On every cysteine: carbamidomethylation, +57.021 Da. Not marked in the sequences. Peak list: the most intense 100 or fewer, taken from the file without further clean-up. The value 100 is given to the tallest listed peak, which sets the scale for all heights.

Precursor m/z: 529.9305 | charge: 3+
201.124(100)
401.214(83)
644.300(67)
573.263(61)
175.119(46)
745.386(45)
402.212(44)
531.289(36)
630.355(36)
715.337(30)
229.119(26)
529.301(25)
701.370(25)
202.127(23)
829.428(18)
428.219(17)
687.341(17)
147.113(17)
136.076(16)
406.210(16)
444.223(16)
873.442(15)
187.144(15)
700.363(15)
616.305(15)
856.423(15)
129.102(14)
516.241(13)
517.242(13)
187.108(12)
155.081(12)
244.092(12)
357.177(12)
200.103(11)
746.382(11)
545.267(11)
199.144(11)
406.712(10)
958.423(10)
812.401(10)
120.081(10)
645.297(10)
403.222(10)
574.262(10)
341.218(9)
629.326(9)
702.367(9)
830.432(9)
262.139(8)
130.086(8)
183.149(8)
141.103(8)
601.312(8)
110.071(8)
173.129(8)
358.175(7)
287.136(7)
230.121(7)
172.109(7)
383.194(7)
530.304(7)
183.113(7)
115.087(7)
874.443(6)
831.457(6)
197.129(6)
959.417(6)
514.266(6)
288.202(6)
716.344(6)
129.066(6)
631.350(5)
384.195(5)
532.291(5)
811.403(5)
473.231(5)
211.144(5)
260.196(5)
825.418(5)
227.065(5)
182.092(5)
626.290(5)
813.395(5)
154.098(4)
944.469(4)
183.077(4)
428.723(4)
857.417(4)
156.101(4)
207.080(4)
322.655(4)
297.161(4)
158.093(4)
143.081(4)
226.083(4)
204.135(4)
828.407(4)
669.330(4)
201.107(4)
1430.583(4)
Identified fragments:
ion	m/z
y1 +R	175.119
y2 +L	288.202
y5 +VEN	630.355
y6 +D	745.386
y7 +Q	873.442
y8 +A	944.469
b3++ +RSA	158.093
b4 +E	444.223
b5 +E	573.263
b5++	287.136
b6 +A	644.300
b6++	322.655
b7 +A	715.337
b7++	358.175
b9 +QD	958.423
y4-NH3	514.266
y7-NH3	856.423
y7-H2O++	428.219
b6-H2O	626.290
a5	545.267
a6	616.305
a7	687.341
y7-H2O++ M+1	428.723
b5 M+1	574.262
b7 M+1	716.344
y7 M+1	874.443
Hits: {"RSAEEAAQDVENLR": "99%"}
Modifications: none
Likely also present: DIQAIDPER (2+, m/z 528.77): b2 229.119, b3 357.177, y3 401.214, y4 516.241, y5 629.326, y6 700.363

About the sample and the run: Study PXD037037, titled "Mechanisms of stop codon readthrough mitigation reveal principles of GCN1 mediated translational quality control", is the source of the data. Organisms in this study: Caenorhabditis elegans and Homo sapiens. Protein cleavage by trypsin. The instrument was Q Exactive HF, and the fragmentation method was HCD.